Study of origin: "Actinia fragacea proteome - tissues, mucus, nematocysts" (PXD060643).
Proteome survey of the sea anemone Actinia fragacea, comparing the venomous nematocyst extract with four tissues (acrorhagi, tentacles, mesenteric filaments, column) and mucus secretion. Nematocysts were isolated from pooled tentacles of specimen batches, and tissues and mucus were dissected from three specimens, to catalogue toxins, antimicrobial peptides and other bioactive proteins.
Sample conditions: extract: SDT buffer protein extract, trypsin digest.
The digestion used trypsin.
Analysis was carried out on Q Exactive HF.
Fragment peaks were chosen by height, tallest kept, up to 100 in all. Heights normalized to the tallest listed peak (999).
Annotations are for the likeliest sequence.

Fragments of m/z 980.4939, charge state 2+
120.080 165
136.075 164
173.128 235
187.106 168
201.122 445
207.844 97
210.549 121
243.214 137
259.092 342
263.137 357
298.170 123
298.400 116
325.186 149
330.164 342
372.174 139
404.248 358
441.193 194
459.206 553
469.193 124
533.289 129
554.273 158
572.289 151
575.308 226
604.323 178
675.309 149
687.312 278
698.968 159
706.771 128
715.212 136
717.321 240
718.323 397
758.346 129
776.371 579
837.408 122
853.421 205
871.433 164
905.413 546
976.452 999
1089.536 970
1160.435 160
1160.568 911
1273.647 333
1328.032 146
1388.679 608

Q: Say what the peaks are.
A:
404.248 y4
533.289 y5
604.323 y6
776.371 y8
905.413 y9
976.452 y10
1089.536 y11
1160.568 y12
1273.647 y13
1388.679 y14
201.122 b2
330.164 b3
459.206 b4
572.289 b5
687.312 b6
871.433 b8
441.193 b4-H2O
554.273 b5-H2O
853.421 b8-H2O
173.128 a2
259.092 internal EE
372.174 internal LEE

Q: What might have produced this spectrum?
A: SLEEIDLALAEGDAEGSLK (high, 99%)

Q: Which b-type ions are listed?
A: b2, b3, b4, b5, b6 and b8.

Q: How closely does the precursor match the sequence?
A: With a calculated m/z of 980.4915, the error comes to +2.5 ppm.

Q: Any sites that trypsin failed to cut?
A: Missed sites: 0.